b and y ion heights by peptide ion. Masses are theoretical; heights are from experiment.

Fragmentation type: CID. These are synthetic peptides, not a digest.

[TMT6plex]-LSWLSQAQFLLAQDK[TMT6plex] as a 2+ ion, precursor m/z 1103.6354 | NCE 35
(1864.017 24) "y14"
(1830.995 55) "b14"
(1776.985 14) "y13"
(1715.968 14) "b13"
(1590.905 34) "y12"
(1587.910 31) "b12"
(1516.873 61) "b11"
(1477.821 100) "y11"
(1403.788 78) "b10"
(1390.789 29) "y10"
(1290.704 62) "b9"
(1262.731 88) "y9"
(1191.693 50) "y8"
(1143.636 70) "b8"
(1063.635 68) "y7"
(1015.577 70) "b7"
(944.540 69) "b6"
(916.567 73) "y6"
(816.482 39) "b5"
(803.482 79) "y5"
(729.450 80) "b4"
(690.398 98) "y4"
(619.361 43) "y3"
(616.366 57) "b3"
(491.303 25) "y2"
(430.286 33) "b2"
(376.276 83) "y1"
(343.254 15) "b1"

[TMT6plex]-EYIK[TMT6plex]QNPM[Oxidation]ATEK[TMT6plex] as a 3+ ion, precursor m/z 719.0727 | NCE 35
(1234.720 14) "b6"
(1163.593 1) "y8"
(1120.677 5) "b5"
(1035.534 4) "y7"
(992.618 7) "b4"
(921.491 26) "y6"
(899.003 15) "y11++"
(890.471 12) "b11++"
(825.950 4) "b10++"
(824.439 3) "y5"
(817.471 6) "y10++"
(775.426 7) "b9++"
(760.929 12) "y9++"
(739.908 15) "b8++"
(677.403 28) "y4"
(666.390 13) "b7++"
(635.360 8) "b3"
(617.863 100) "b6++"
(606.366 21) "y3"
(582.300 2) "y8++"
(560.842 29) "b5++"
(522.276 8) "b2"
(505.318 12) "y2"
(496.813 12) "b4++"
(461.249 13) "y6++"
(376.276 14) "y1"
(359.213 9) "b1"

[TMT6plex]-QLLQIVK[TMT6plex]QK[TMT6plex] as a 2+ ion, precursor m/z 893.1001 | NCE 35
(1427.971 36) "y8"
(1409.924 22) "b8"
(1314.887 43) "y7"
(1281.866 28) "b7"
(1201.803 53) "y6"
(1073.745 50) "y5"
(960.661 84) "y4"
(924.608 35) "b6"
(861.592 100) "y3"
(825.540 58) "b5"
(714.489 46) "y8++"
(712.456 90) "b4"
(705.466 14) "b8++"
(657.947 13) "y7++"
(641.437 14) "b7++"
(601.405 14) "y6++"
(584.397 46) "b3"
(537.376 7) "y5++"
(504.334 26) "y2"
(480.834 3) "y4++"
(471.313 47) "b2"
(376.276 47) "y1"
(358.229 47) "b1"

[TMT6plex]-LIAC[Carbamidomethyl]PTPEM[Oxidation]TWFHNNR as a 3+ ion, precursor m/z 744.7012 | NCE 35
(1545.764 2) "b11"
(1359.685 2) "b10"
(1347.590 22) "y10"
(1258.637 2) "b9"
(1250.537 3) "y9"
(1121.495 6) "y8"
(1111.602 8) "b8"
(1029.492 6) "b15++"
(974.459 16) "y7"
(972.471 7) "b14++"
(945.425 5) "y15++"
(915.449 10) "b13++"
(888.883 4) "y14++"
(885.507 81) "b6"
(873.411 19) "y6"
(853.364 4) "y13++"
(784.459 2) "b5"
(724.822 6) "y11++"
(687.406 100) "b4"
(674.299 78) "y10++"
(625.772 2) "y9++"
(561.251 10) "y8++"
(540.264 32) "y4"
(527.375 21) "b3"
(487.733 4) "y7++"
(456.338 14) "b2"
(437.209 4) "y6++"
(403.205 14) "y3"
(344.170 4) "y5++"
(343.254 11) "b1"
(289.162 3) "y2"
(270.635 2) "y4++"

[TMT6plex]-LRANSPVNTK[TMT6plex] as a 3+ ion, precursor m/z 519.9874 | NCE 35
(1081.632 3) "b8"
(967.589 6) "b7"
(874.520 5) "y6"
(868.520 39) "b6"
(787.488 30) "y5"
(771.467 9) "b5"
(690.435 19) "y4"
(684.435 8) "b4"
(608.354 6) "y9++"
(591.366 100) "y3"
(570.393 8) "b3"
(541.319 39) "b8++"
(530.303 2) "y8++"
(499.355 41) "b2"
(494.785 9) "y7++"
(484.298 66) "b7++"
(477.323 52) "y2"
(437.763 6) "y6++"
(434.764 53) "b6++"
(394.247 9) "y5++"
(386.237 39) "b5++"
(376.276 59) "y1"
(345.721 3) "y4++"
(343.254 9) "b1"
(342.721 11) "b4++"
(285.700 3) "b3++"
(250.181 5) "b2++"
(188.642 2) "y1++"

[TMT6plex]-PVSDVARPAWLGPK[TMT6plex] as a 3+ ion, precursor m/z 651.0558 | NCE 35
(1323.810 1) "y10"
(1308.726 1) "b10"
(997.603 25) "y7"
(954.557 3) "b7"
(900.550 6) "y6"
(829.513 9) "y5"
(812.972 13) "y13++"
(798.456 10) "b6"
(788.446 5) "b13++"
(763.438 21) "y12++"
(739.919 8) "b12++"
(727.419 8) "b5"
(719.922 9) "y11++"
(711.409 9) "b11++"
(662.409 100) "y10++"
(654.867 1) "b10++"
(643.434 14) "y4"
(628.350 83) "b4"
(612.874 8) "y9++"
(577.356 5) "y8++"
(561.827 7) "b9++"
(530.350 40) "y3"
(526.309 3) "b8++"
(513.323 5) "b3"
(499.305 1) "y7++"
(477.782 38) "b7++"
(473.328 17) "y2"
(426.291 6) "b2"
(376.276 10) "y1"
(327.223 5) "b1"

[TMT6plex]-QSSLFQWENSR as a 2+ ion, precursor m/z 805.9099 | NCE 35
(1436.701 17) "b10"
(1349.669 16) "b9"
(1253.591 100) "y10"
(1235.626 66) "b8"
(1166.559 39) "y9"
(1106.583 35) "b7"
(1079.527 28) "y8"
(966.443 59) "y7"
(920.504 100) "b6"
(819.374 22) "y6"
(792.445 51) "b5"
(691.316 40) "y5"
(645.377 62) "b4"
(627.299 14) "y10++"
(532.293 39) "b3"
(505.237 14) "y4"
(445.261 23) "b2"
(410.191 3) "y6++"
(376.194 37) "y3"
(358.229 45) "b1"
(262.151 3) "y2"

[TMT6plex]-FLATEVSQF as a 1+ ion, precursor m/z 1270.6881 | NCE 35
(1105.609 29) "b8"
(977.551 47) "b7"
(894.457 4) "y8"
(890.518 88) "b6"
(791.450 100) "b5"
(781.373 14) "y7"
(662.407 27) "b4"
(561.360 33) "b3"
(490.323 29) "b2"
(377.239 12) "b1"

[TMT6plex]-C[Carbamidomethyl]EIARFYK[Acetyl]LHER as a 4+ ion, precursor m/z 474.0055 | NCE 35
(752.407 14) "y11++"
(726.897 45) "b9++"
(724.410 3) "y5"
(703.365 4) "b4"
(687.886 10) "y10++"
(670.355 90) "b8++"
(632.328 20) "b3"
(631.344 38) "y9++"
(595.825 20) "y8++"
(585.302 11) "b7++"
(573.634 21) "b11+++"
(554.305 32) "y4"
(530.620 17) "b10+++"
(519.243 45) "b2"
(517.775 12) "y7++"
(503.771 5) "b6++"
(484.934 1) "b9+++"
(458.926 100) "y10+++"
(447.239 7) "b8+++"
(444.240 4) "y6++"
(441.220 80) "y3"
(430.237 9) "b5++"
(421.232 4) "y9+++"
(397.552 5) "y8+++"
(390.201 9) "b1"
(362.709 3) "y5++"
(345.519 26) "y7+++"
(304.162 28) "y2"
(277.656 5) "y4++"
(221.114 18) "y3++"
(175.119 14) "y1"

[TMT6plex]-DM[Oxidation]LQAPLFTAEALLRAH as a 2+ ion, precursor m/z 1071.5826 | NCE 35
(1987.088 10) "b16"
(1797.968 5) "y16"
(1759.950 2) "b14"
(1650.933 15) "y15"
(1646.866 8) "b13"
(1537.849 15) "y14"
(1462.745 12) "b11"
(1409.790 42) "y13"
(1338.753 93) "y12"
(1262.665 18) "b9"
(1241.700 7) "y11"
(1161.618 17) "b8"
(1128.616 20) "y10"
(1014.549 33) "b7"
(994.048 100) "b16++"
(981.548 32) "y9"
(958.529 55) "b15++"
(901.465 27) "b6"
(899.488 32) "y16++"
(880.500 18) "y8"
(825.970 52) "y15++"
(809.463 12) "y7"
(804.412 37) "b5"
(769.428 10) "y14++"
(733.375 55) "b4"
(705.399 12) "y13++"
(680.420 43) "y6"
(669.880 37) "y12++"
(609.383 13) "y5"
(605.317 12) "b3"
(492.233 2) "b2"
(383.215 12) "y3"
(345.197 27) "b1"

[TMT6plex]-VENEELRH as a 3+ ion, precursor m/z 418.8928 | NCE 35
(830.409 7) "b5"
(701.367 21) "b4"
(683.347 6) "y5"
(572.324 30) "b3"
(554.305 33) "y4"
(550.301 100) "b7++"
(463.720 3) "y7++"
(458.281 27) "b2"
(425.262 31) "y3"
(399.199 31) "y6++"
(342.177 7) "y5++"
(329.239 20) "b1"
(312.178 16) "y2"
(277.656 7) "y4++"
(213.135 10) "y3++"
(156.077 20) "y1"